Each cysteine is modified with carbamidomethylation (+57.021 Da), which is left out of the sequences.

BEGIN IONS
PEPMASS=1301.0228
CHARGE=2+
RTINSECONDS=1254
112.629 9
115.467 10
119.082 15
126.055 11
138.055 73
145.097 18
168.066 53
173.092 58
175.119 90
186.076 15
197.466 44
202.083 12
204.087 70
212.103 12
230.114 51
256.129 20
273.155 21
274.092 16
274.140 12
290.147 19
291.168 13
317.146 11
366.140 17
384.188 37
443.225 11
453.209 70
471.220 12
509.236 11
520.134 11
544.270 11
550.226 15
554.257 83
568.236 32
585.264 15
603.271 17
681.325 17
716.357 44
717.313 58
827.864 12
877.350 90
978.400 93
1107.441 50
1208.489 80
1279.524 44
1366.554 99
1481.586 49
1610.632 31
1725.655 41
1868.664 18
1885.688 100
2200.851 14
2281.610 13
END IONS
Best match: TATQSNICDEDSATETCYTYDR
Estimated confidence: high
Molecular formula: C103H157N29O46S2
Calculated monoisotopic mass: 2600.0279 Da
Explained intensity: 70%
Backbone bonds with an ion: 17 of 21
Precursor neutral mass: 2600.031 Da
Specificity: one end was not made by the enzyme
Stretches of unproven order: T1-A2, Q4-N6, C17-Y18
What each peak is: 145.097 [a2], 173.092 [b2], 175.119 [y1], 202.083 [internal SN], 212.103 [internal TQ-18], 230.114 [internal TQ], 256.129 [b3-18], 274.140 [b3], 290.147 [y2], 317.146 [internal TQS], 384.188 [b4-18], 443.225 [internal QSNI], 453.209 [y3], 471.220 [b5-18], 520.134 [internal CDED], 554.257 [y4], 585.264 [b6-18], 603.271 [b6], 716.357 [b7], 877.350 [y6], 978.400 [y7], 1107.441 [y8], 1208.489 [y9], 1279.524 [y10], 1366.554 [y11], 1481.586 [y12], 1610.632 [y13], 1725.655 [y14], 1868.664 [y15-17], 1885.688 [y15]

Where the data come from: This sample is of Homo sapiens origin. Sample conditions: material: sputum. Enzyme used for proteolysis: trypsin. These spectra were measured on Q Exactive HF.